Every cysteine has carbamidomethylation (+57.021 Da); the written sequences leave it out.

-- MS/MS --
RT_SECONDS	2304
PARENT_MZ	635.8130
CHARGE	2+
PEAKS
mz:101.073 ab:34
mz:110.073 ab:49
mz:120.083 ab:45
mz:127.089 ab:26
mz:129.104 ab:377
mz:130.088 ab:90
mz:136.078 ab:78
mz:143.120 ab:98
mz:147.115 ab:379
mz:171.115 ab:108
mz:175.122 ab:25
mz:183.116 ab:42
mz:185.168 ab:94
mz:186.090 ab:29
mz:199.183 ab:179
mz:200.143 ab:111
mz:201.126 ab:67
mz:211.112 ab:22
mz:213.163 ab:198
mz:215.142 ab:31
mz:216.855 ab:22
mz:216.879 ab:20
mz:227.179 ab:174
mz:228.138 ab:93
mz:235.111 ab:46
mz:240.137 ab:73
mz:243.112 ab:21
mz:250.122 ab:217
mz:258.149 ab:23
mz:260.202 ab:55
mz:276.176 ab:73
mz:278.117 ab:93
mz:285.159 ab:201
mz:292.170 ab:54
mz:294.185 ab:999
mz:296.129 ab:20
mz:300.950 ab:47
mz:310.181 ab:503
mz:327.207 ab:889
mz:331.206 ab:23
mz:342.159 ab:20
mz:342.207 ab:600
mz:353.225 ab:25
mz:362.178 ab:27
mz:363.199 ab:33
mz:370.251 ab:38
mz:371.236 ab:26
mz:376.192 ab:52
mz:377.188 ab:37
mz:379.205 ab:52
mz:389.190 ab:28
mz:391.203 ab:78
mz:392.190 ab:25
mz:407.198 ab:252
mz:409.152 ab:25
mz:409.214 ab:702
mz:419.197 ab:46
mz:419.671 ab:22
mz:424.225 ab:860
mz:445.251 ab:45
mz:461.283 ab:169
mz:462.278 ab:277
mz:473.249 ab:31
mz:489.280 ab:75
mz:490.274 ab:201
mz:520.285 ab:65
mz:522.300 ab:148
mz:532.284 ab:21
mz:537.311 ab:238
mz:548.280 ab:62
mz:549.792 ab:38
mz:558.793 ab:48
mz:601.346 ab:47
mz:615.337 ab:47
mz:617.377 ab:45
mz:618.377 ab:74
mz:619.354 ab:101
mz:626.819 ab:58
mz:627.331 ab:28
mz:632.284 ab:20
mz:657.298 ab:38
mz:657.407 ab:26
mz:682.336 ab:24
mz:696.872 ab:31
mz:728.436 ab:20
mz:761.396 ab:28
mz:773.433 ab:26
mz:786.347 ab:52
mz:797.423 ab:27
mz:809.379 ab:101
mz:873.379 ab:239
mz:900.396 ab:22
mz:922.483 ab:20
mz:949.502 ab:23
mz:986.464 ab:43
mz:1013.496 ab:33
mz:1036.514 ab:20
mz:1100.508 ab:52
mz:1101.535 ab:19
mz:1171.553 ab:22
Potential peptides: {"VANISEFM[+15.9949]SEK": "fairly high, 90%"}
Mods: oxidation on M8
Molecular formula: C54H87N13O20S
Matched intensity: 17%
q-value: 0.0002
Protein: lipoate--protein ligase (lplJ, A0A1D2LUD1)
Location: 182-192
Protein's organism: Brochothrix thermosphacta
Neutral mass: 1269.611 Da
Order taken from the database: M8-E10
Peak identities:
ion	m/z
y1	147.115
y1-H2O	129.104
y7	873.379
b3	285.159
b2	171.115
y7-CH4SO	809.379
a2	143.120
y1-NH3	130.088
y6	786.347
y9	1100.508
Imm-F	120.083
y8	986.464
y5	657.298
b7	761.396
y2-H2O	258.149
y10	1171.553
y9-CH4SO	1036.514

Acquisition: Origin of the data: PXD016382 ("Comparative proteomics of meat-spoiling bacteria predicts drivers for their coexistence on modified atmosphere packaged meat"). Conditions of this sample: material: bacterial cells; medium: meat simulation medium; time: exponential growth phase. Proteolysis was carried out with trypsin. The fragmentation method was HCD, and the measurements were made on Q Exactive HF-X.